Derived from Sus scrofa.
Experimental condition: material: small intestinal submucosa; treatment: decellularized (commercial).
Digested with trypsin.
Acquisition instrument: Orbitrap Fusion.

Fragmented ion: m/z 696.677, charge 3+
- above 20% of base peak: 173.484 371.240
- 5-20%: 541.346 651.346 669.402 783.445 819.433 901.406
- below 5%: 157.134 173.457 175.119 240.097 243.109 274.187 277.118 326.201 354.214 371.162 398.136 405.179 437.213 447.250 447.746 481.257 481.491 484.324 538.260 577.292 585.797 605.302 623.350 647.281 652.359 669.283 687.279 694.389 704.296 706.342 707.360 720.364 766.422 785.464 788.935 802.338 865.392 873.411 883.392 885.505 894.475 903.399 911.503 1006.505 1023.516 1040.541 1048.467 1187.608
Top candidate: TLHDAIC(triox)VFEQNQGLPVR
Est. probability: 90%
Modified residues: trioxidation on C7
Chemical formula: C89H142N26O30S
Matched intensity: 44%
Cleavages seen: 13 of 17
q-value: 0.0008
Observed mass: 2087.009 Da
Peak assignments:
- 175.119: y(1) +R
- 274.187: y(2) +V
- 371.240: y(3) +P
- 484.324: y(4) +L
- 541.346: y(5) +G
- 669.402: y(6) +Q
- 783.445: y(7) +N
- 911.503: y(8) +Q
- 1040.541: y(9) +E
- 1187.608: y(10) +F
- 538.260: b(5)
- 651.346: b(6) +I
- 802.338: b(7) +C(triox)
- 901.406: b(8) +V
- 1048.467: b(9) +F
- 354.214: y(3)-NH3
- 766.422: y(7)-NH3
- 894.475: y(8)-NH3
- 447.746: y(8)-NH3²⁺
- 1023.516: y(9)-NH3
- 585.797: y(10)-NH3²⁺
- 883.392: b(8)-H2O
- 623.350: a(6)
- 873.411: a(8)
- 243.109: int QN
- 277.118: int FE
- 398.136: int C(triox)VF
- 405.179: int FEQ
- 437.213: int LHDA